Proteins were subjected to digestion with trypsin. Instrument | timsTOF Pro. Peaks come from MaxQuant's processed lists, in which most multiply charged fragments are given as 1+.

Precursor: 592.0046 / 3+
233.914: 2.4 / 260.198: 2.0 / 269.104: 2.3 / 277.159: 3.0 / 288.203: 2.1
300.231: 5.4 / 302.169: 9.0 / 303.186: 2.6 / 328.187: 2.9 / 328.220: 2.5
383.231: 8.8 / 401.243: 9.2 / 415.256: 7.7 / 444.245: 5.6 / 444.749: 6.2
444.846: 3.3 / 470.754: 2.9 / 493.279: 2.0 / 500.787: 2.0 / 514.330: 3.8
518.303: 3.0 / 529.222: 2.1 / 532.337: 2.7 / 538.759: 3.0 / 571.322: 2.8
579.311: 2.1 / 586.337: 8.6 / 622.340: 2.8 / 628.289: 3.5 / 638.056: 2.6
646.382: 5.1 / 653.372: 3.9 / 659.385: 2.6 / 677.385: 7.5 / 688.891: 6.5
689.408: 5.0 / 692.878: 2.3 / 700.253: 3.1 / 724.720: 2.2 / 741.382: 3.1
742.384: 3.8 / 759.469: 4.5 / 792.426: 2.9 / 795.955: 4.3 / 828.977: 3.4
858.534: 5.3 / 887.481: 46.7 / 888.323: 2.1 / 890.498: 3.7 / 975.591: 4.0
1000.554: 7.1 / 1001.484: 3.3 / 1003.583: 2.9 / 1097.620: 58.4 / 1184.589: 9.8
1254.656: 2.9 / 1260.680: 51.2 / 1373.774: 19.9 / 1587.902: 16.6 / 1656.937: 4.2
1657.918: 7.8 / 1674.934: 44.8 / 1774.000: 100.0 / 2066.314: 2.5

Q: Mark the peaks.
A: y2 +IK at 260.198, y5 +MYV at 653.372, y7 +PH at 887.481, y7 2+ at 444.245, y8 +L at 1000.554, y8 2+ at 500.787, y9 +P at 1097.620, y10 +Y at 1260.680, y11 +I at 1373.774, y12 +K(+86.04) at 1587.902, y13 +S at 1674.934, b3 +VSK(+86.04) at 401.243, b4 +I at 514.330, b5 +Y at 677.385, y10-NH3 2+ at 622.340, y13-H2O at 1656.937, y13-NH3 at 1657.918, b3-H2O at 383.231, b5-H2O at 659.385, prec-NH3 3+ at 586.337, prec at 1774.000, int. SK(+86.04)I at 415.256, int. PHMY at 529.222, int. PHMYV at 628.289, int. PHMYVI at 741.382, y7 2+ isotope at 444.749

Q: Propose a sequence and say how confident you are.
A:
#1 VSK(+86.04)IYPLPHMYVIK | very likely

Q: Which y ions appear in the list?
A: y2, y5, y7, y8, y9, y10, y11, y12 and y13.

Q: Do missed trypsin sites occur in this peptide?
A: The peptide contains none.

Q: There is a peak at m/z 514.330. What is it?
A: It is b4 at m/z 514.330: the first 4 residues (VSKI), charge 1+.

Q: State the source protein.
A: Succinate dehydrogenase [ubiquinone] iron-sulfur subunit, mitochondrial (Sdhb, Q9CQA3), residues 126 to 139.